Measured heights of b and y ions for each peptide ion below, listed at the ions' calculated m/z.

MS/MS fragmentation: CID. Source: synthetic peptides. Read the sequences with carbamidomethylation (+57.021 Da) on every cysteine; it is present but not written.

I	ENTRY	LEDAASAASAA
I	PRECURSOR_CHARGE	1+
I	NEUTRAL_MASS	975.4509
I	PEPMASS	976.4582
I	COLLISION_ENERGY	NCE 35
       mz  Int. [%] Annotation
  887.411       100       b10
  816.373        35        b9
  729.341        34        b8
  658.304        18        b7
  587.267         6        b6
  477.230         4        y6
  500.235         4        b5
  734.332         3        y9

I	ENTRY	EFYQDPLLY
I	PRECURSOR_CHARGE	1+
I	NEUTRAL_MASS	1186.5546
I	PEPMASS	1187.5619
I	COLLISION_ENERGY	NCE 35
       mz  Int. [%] Annotation
 1006.488       100        b8
  505.302        31        y4
  893.404        18        b7
  683.267        12        b5
  568.240         8        b4
  620.329         8        y5
  748.388         6        y6
  440.182         5        b3
  911.451         4        y7
  408.249         3        y3
  780.320         2        b6

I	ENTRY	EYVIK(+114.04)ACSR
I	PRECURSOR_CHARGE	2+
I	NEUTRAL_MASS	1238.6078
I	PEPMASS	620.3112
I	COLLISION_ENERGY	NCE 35
       mz  Int. [%] Annotation
  735.357       100        y5
  493.219        96        y4
  848.441        72        y6
  474.258        61      y7²⁺
  424.724        44      y6²⁺
  422.182        35        y3
  392.182        27        b3
  555.790        27      y8²⁺
  374.205        26      b5²⁺
  947.509        19        y7
  293.113        18        b2
  747.404        18        b5
  262.151        12        y2
  368.182        11      y5²⁺
  505.266        11        b4
  818.441         9        b6
 1065.503         7        b8
  247.113         6      y4²⁺
  978.471         5        b7
  489.739         3      b7²⁺
 1110.572         2        y8
  409.724         1      b6²⁺